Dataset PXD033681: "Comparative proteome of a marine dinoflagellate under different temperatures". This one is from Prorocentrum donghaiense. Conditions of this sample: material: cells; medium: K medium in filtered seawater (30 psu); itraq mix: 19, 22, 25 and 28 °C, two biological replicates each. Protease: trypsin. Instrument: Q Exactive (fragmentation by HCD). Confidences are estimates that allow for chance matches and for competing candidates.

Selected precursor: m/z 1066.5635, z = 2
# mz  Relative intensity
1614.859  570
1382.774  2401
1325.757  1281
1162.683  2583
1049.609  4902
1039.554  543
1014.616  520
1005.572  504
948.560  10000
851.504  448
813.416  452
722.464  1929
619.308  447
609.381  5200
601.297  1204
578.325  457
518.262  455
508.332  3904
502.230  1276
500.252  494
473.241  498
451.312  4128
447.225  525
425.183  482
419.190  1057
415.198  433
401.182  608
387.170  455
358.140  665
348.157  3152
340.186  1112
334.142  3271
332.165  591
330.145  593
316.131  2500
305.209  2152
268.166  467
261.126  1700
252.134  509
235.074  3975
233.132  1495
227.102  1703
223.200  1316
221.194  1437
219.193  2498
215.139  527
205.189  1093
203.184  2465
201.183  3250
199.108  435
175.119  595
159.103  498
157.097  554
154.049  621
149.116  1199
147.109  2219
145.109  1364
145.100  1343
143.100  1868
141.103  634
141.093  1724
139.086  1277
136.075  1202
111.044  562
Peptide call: VSM(+15.99)LATMGYITPEITGK(+304.21), probability 80% or VSM(+15.99)LATMGYITPELTGK(+304.21), probability 20%
Labelled peaks for the first candidate: 948.560: y6, 609.381: y3, 1049.609: y7, 451.312: y1, 235.074: internal-SM(+15.99), 508.332: y2, 334.142: b3, 348.157: internal-SM(+15.99)L, 1162.683: y8, 316.131: b3-H2O, 1382.774: y10, 305.209: tag ion, 722.464: y4, 227.102: internal-PE, 261.126: internal-M(+15.99)L, 233.132: internal-M(+15.99)L-CO, 1325.757: y9, 601.297: b6-H2O, 136.075: immonium Y, 340.186: internal-PEI, 419.190: internal-SM(+15.99)LA, 330.145: internal-SM(+15.99)L-H2O, 1614.859: y12, 215.139: internal-IT, 447.225: b4, 500.252: b5-H2O, 518.262: b5, 851.504: y5, 619.308: b6, 199.108: internal-TP